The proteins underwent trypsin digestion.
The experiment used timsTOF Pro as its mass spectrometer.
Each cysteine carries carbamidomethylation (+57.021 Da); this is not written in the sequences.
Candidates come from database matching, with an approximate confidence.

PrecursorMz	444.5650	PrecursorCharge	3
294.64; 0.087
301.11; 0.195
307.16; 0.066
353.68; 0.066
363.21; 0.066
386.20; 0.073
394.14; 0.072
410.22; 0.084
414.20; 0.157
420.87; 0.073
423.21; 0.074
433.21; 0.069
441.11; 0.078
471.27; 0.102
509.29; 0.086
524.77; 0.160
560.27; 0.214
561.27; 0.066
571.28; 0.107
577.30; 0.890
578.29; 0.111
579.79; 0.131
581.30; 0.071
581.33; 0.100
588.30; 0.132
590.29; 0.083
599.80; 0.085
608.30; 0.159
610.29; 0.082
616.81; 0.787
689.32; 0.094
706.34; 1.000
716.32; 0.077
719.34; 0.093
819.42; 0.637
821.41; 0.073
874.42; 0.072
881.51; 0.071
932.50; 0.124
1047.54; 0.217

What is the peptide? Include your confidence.
VGQDLIEHQHR [almost certain]

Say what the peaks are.
y4 (577.30) | y5 (706.34) | y5²⁺ (353.68) | y6 (819.42) | y6²⁺ (410.22) | y7 (932.50) | y8 (1047.54) | y9²⁺ (588.30) | y10²⁺ (616.81) | y3-NH3 (423.21) | y4-NH3 (560.27) | y5-NH3 (689.32) | y9-NH3²⁺ (579.79) | y10-NH3²⁺ (608.30) | int. GQD (301.11)

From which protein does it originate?
Uncharacterized protein (XAT740_LOCUS26412, A0A815A959, Adineta ricciae), residues 530 to 540; number of other genes with the same peptide: 8.